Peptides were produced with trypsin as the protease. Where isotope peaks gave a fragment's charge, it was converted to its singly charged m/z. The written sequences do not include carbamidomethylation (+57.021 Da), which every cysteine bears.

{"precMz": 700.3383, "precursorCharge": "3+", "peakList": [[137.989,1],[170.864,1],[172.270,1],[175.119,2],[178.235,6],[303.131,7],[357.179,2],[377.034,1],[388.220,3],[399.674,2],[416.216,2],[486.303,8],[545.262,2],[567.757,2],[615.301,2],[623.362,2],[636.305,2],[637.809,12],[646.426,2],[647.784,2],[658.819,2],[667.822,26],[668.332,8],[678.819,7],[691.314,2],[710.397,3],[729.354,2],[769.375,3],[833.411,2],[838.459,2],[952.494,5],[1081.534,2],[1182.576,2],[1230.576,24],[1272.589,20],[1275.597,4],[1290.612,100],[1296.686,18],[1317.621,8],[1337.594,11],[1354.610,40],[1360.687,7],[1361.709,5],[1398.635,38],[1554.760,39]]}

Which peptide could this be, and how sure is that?
TSNLEPSSTTENQSHPTIR
Estimated confidence: almost certain, 99%
Could also be: n/a

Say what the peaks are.
175.119 is y1 | 303.131 is b3 | 388.220 is a4 | 416.216 is b4 | 486.303 is y4 | 545.262 is b5 | 623.362 is y5 | 710.397 is y6 | 729.354 is b7 | 769.375 is y14-NH3++ | 833.411 is y15-H2O++ | 838.459 is y7 | 952.494 is y8 | 1081.534 is y9 | 1182.576 is y10 | 1554.760 is y14

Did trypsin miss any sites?
No missed cleavages.

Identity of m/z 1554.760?
m/z 1554.760 is identified as y14, representing the last 14 residues (PSSTTENQSHPTIR), charge 1+.